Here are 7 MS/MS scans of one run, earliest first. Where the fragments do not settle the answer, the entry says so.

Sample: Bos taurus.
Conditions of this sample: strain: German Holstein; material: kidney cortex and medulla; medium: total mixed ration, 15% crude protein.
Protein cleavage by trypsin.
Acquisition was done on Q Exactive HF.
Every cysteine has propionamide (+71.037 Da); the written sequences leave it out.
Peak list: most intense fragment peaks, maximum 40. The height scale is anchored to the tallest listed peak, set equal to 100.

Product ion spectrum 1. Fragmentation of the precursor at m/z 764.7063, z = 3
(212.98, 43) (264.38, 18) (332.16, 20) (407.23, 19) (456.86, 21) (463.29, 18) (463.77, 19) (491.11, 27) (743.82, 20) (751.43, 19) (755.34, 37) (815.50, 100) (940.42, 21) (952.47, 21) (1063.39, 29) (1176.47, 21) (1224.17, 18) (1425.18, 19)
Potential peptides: {"GGSGEGSEEAGTESLQPVGVSTKK isolated at M+1": "uncertain, 60%"}
Neutral mass: 2291.097 Da (M+1 peak)
Fragment assignments:
| m/z | ion |
|---|---|
| 463.29 | y4 |
| 815.50 | y8 |
| 952.47 | y19^2 |
| 463.77 | y9-NH3^2 |

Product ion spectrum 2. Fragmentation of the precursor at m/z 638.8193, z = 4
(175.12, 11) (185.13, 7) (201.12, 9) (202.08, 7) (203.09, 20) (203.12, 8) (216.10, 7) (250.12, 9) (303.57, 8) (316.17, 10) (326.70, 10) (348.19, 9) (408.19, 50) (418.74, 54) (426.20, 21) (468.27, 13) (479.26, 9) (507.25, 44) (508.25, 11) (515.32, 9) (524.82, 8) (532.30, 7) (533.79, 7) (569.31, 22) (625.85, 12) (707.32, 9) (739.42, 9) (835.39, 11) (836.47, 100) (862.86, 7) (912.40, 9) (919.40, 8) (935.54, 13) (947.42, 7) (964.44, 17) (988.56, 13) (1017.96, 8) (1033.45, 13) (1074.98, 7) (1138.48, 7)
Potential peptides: {"KSVDNYQECYLAMVPSHAVVAR isolated at M+1": "secure, 99%"}
Elemental formula: C111H175N31O34S2; Backbone bonds with an ion: 13 of 21; Neutral mass: 2551.248 Da (M+1 peak)
Fragment assignments:
| m/z | ion |
|---|---|
| 175.12 | y1 |
| 515.32 | y5 |
| 326.70 | y6^2 |
| 739.42 | y7 |
| 836.47 | y8 |
| 418.74 | y8^2 |
| 935.54 | y9 |
| 468.27 | y9^2 |
| 533.79 | y10^2 |
| 569.31 | y11^2 |
| 625.85 | y12^2 |
| 707.32 | b6 |
| 835.39 | b7 |
| 964.44 | b8 |
| 1138.48 | b9 |
| 185.13 | internal LA |
| 203.09 | internal AM |
| 316.17 | internal LAM |
| 348.19 | internal YLA |

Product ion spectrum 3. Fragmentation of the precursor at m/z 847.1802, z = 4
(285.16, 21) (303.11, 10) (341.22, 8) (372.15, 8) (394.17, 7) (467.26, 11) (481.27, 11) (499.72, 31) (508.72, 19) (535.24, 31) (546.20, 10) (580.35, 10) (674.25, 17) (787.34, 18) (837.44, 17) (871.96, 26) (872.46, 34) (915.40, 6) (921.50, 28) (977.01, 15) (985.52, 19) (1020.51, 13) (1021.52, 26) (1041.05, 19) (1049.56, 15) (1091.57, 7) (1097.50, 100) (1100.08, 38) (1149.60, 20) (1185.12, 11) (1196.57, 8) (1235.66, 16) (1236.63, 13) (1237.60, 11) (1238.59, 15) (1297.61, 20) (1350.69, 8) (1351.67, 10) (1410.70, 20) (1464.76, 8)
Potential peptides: {"CQNEQLQTAVTQQVSQIQQHKDQYNLLK isolated at M+1": "probable, 90%"}
Elemental formula: C143H234N44O49S; Backbone bonds with an ion: 12 of 27; Neutral mass: 3384.692 Da (M+1 peak)
Fragment assignments:
| m/z | ion |
|---|---|
| 871.96 | y14^2 |
| 921.50 | y15^2 |
| 985.52 | y16^2 |
| 1049.56 | y17^2 |
| 1100.08 | y18^2 |
| 1149.60 | y19^2 |
| 1185.12 | y20^2 |
| 1235.66 | y21^2 |
| 303.11 | b2 |
| 546.20 | b4 |
| 674.25 | b5 |
| 787.34 | b6 |
| 915.40 | b7 |
| 977.01 | y16-NH3^2 |
| 1041.05 | y17-NH3^2 |
| 1091.57 | y18-NH3^2 |
| 341.22 | internal NLL |
| 372.15 | internal QNE |
| 872.46 | y14^2 isotope |

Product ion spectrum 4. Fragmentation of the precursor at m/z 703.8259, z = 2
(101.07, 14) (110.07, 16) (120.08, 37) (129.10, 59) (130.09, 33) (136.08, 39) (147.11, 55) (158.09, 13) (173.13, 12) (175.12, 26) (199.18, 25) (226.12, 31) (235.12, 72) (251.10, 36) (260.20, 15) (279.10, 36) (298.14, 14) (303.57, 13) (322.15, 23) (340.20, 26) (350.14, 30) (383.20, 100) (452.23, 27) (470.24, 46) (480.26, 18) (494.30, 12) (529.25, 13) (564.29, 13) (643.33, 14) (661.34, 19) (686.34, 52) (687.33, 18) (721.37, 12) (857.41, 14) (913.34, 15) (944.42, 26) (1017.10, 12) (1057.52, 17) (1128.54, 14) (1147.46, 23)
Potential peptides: {"DYALSPEDYALK with a sodium ion in place of a proton (+21.982 Da) (unlocalised)": "probable, 90%"}
Neutral mass: 1405.637 Da
Fragment assignments:
| m/z | ion |
|---|---|
| 147.11 | y1 |
| 260.20 | y2 |
| 494.30 | y4 |
| 857.41 | y7 |
| 944.42 | y8 |
| 1057.52 | y9 |
| 529.25 | y9^2 |
| 1128.54 | y10 |
| 279.10 | b2 |
| 350.14 | b3 |
| 913.34 | b8 |
| 1147.46 | b10 |
| 129.10 | y1-H2O |
| 130.09 | y1-NH3 |
| 251.10 | a2 |
| 136.08 | immonium Y |

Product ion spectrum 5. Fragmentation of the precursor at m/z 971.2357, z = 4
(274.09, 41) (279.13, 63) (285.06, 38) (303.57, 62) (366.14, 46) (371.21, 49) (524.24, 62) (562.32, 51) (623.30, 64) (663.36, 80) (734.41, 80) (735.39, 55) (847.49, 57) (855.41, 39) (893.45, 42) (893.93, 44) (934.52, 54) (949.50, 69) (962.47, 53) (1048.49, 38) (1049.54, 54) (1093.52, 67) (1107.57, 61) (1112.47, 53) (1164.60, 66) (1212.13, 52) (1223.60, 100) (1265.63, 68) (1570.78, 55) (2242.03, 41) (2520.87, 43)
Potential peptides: {"AKLPSKPETPFEESDEIGSAAETQLCDSLATSSLQK isolated at M+3": "uncertain, 60%"}
Neutral mass: 3880.914 Da (M+3 peak)
Fragment assignments:
| m/z | ion |
|---|---|
| 562.32 | y5 |
| 663.36 | y6 |
| 734.41 | y7 |
| 847.49 | y8 |
| 934.52 | y9 |
| 1049.54 | y10 |
| 1223.60 | y11 |
| 962.47 | y18^2 |

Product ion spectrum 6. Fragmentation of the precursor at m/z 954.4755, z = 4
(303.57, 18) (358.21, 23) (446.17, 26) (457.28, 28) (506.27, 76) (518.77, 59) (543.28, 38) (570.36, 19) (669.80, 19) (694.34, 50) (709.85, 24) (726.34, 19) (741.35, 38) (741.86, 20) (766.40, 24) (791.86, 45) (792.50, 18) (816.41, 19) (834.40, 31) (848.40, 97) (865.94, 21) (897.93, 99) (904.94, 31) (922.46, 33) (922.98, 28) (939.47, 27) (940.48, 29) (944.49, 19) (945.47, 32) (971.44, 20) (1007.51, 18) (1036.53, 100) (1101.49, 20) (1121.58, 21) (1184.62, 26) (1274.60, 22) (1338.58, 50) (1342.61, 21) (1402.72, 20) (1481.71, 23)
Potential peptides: {"LVLN[Deamidated]RNPVNYFAEVEQLAFDPSNM[Oxidation]PPGIEPSPDK": "outside chance, 15%", "LVLNRNPVNYFAEVEQLAFDPSNM[Oxidation]PPGIEPSPDK isolated at M+1": "outside chance, 15%", "LVLNRN[Deamidated]PVNYFAEVEQLAFDPSNM[Oxidation]PPGIEPSPDK": "outside chance, 15%", "LVLNRNPVN[Deamidated]YFAEVEQLAFDPSNM[Oxidation]PPGIEPSPDK": "outside chance, 10%"}
Neutral mass: 3813.873 Da
Fragment assignments, assuming the first:
| m/z | ion |
|---|---|
| 543.28 | y5 |
| 939.47 | y9 |
| 1036.53 | y10 |
| 518.77 | y10^2 |
| 1481.71 | y14 |
| 741.35 | y14^2 |
| 1402.72 | b12 |
| 766.40 | b13^2 |
| 944.49 | b16^2 |
| 922.46 | y9-NH3 |
| 446.17 | internal PSNM[Oxidation] |
| 940.48 | y9 isotope |

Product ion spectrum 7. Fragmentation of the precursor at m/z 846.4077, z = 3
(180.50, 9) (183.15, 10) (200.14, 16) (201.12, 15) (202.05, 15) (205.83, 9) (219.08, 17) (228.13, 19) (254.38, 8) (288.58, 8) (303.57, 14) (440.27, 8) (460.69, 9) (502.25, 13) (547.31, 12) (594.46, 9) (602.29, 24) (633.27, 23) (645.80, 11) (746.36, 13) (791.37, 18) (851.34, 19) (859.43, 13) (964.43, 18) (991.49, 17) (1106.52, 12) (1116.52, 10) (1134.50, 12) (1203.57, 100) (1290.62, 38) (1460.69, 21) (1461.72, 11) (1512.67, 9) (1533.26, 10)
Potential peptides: {"AM[Oxidation]PSWFDIIGLSPDSLEDETGIK": "probable, 90%"}
Elemental formula: C113H173N25O39S; Precursor mass error: -1.2 ppm; Backbone bonds with an ion: 10 of 22; Neutral mass: 2536.201 Da
Fragment assignments:
| m/z | ion |
|---|---|
| 547.31 | y5 |
| 791.37 | y7 |
| 991.49 | y9 |
| 1106.52 | y10 |
| 1203.57 | y11 |
| 602.29 | y11^2 |
| 1290.62 | y12 |
| 645.80 | y12^2 |
| 1460.69 | y14 |
| 219.08 | b2 |
| 851.34 | b7 |
| 964.43 | b8 |
| 201.12 | y4-NH3^2 |
| 1116.52 | b10-H2O |